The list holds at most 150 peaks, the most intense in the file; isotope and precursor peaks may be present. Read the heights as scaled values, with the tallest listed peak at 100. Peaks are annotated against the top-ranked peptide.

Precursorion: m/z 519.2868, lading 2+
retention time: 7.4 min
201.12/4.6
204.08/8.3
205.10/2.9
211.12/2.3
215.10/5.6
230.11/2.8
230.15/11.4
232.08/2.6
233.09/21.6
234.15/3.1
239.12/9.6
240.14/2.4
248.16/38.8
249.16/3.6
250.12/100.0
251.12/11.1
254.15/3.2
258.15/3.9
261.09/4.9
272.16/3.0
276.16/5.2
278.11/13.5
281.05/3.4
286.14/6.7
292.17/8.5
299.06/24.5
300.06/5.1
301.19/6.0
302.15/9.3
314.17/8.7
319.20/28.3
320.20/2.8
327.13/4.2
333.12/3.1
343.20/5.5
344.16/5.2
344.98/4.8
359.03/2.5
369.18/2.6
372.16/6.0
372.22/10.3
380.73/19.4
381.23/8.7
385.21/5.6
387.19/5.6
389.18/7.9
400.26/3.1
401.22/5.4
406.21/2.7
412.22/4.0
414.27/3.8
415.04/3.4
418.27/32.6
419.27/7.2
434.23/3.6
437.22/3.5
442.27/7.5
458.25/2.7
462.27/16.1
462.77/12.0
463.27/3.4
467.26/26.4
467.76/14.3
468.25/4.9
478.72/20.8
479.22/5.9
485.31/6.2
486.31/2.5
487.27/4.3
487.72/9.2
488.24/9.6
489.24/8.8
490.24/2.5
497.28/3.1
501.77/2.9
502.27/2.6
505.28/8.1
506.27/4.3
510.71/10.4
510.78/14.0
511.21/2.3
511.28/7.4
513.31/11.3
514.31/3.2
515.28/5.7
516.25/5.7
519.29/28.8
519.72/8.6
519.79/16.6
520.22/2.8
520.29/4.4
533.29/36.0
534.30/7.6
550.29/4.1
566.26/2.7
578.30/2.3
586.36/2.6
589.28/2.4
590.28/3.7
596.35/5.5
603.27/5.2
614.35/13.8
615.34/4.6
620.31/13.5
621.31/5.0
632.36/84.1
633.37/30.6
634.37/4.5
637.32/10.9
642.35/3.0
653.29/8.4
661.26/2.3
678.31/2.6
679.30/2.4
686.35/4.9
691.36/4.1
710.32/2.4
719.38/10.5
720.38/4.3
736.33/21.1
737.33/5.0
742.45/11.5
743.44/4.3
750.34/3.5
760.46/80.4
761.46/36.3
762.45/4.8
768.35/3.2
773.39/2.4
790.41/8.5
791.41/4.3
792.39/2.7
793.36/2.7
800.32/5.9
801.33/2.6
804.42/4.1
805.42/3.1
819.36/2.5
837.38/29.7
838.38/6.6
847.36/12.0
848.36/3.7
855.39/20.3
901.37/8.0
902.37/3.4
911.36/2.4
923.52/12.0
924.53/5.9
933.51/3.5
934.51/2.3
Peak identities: 248.16 -> y2 +TK; 319.20 -> y3 +A; 418.27 -> y4 +V; 533.29 -> y5 +D; 632.36 -> y6 +V; 760.46 -> y7 +K; 380.73 -> y7++; 923.52 -> y8 +Y; 462.27 -> y8++; 278.11 -> b2 +NY; 406.21 -> b3 +K; 505.28 -> b4 +V; 620.31 -> b5 +D; 719.38 -> b6 +V; 790.41 -> b7 +A; 230.15 -> y2-H2O; 301.19 -> y3-H2O; 400.26 -> y4-H2O; 201.12 -> y4-NH3++; 515.28 -> y5-H2O; 258.15 -> y5-H2O++; 614.35 -> y6-H2O; 615.34 -> y6-NH3; 742.45 -> y7-H2O; 372.22 -> y7-NH3++; 261.09 -> b2-NH3; 389.18 -> b3-NH3; 487.27 -> b4-H2O; 773.39 -> b7-NH3; 250.12 -> a2; 519.29 -> precursor++; 215.10 -> int(VD); 254.15 -> int(VAT-H2O); 272.16 -> int(VAT); 286.14 -> int(DVA); 292.17 -> int(YK); 314.17 -> int(VDV); 343.20 -> int(KVD); 385.21 -> int(VDVA); 387.19 -> int(DVAT); 442.27 -> int(KVDV); 249.16 -> y2 M+1; 251.12 -> a2 M+1; 320.20 -> y3 M+1; 381.23 -> y7++ M+1; 419.27 -> y4 M+1; 462.77 -> y8++ M+1; 463.27 -> y8++ M+2; 519.79 -> precursor++ M+1; 520.29 -> precursor++ M+2; 534.30 -> y5 M+1; 621.31 -> b5 M+1; 633.37 -> y6 M+1; 634.37 -> y6 M+2; 720.38 -> b6 M+1; 761.46 -> y7 M+1; 791.41 -> b7 M+1; 924.53 -> y8 M+1
Best match: NYKVDVATK (confident)
Monoisotopic mass: 1036.5553 Da
Mass error: +3.6 ppm
Another precursor seems to contribute: HTM(+15.99)SEFDR (2+), giving 239.12 -> b2; 437.22 -> y3; 566.26 -> y4; 653.29 -> y5; 800.32 -> y6; 901.37 -> y7

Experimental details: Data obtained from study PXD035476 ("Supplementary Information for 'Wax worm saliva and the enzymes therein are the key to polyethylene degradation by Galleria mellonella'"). Organism: Galleria mellonella. The proteins were cleaved with trypsin. Acquisition instrument: Q Exactive HF.